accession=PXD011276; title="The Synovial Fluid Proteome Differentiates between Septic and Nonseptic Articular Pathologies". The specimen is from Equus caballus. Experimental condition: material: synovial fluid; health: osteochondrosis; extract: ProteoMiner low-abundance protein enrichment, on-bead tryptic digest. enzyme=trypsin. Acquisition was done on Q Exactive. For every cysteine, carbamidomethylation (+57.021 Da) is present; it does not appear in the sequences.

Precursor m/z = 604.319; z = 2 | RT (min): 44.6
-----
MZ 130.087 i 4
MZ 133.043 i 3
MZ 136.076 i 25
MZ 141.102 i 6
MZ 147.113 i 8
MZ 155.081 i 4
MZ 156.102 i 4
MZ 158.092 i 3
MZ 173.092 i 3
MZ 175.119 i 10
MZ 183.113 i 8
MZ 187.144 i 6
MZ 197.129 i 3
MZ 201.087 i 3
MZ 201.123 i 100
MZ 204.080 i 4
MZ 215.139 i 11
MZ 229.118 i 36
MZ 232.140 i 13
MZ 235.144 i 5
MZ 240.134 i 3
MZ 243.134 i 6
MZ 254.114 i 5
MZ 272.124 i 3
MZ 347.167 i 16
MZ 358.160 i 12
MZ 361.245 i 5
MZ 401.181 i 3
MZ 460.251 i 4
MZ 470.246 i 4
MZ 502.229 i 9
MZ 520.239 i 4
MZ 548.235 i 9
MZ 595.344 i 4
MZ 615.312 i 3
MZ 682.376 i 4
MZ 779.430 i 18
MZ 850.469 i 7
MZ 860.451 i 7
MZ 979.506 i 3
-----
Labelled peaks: 147.113 -> y1, 361.245 -> y3, 595.344 -> y5, 682.376 -> y6, 779.430 -> y7, 850.469 -> y8, 979.506 -> y9, 229.118 -> b2, 358.160 -> b3, 130.087 -> y1-NH3, 201.123 -> a2, 173.092 -> internal-EA-CO, 187.144 -> internal-TI-CO, 197.129 -> internal-TI-H2O, 201.087 -> internal-EA, 215.139 -> internal-TI, 243.134 -> internal-LE, 254.114 -> internal-PSS-H2O, 272.124 -> internal-PSS, 520.239 -> internal-PSSFT
Proposed peptides:
- DLEAPSSFTIK (prob. 90%)
Calculated mass: 1206.6132 Da
Matched intensity: 63%
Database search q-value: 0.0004
Protein: Cadherin-5 (CDH5, F7AWA5)
Taxon: Equus caballus
Neutral mass: 1206.623 Da
Order not fixed by the main ion series: D1-L2, S7-F8, T9-I10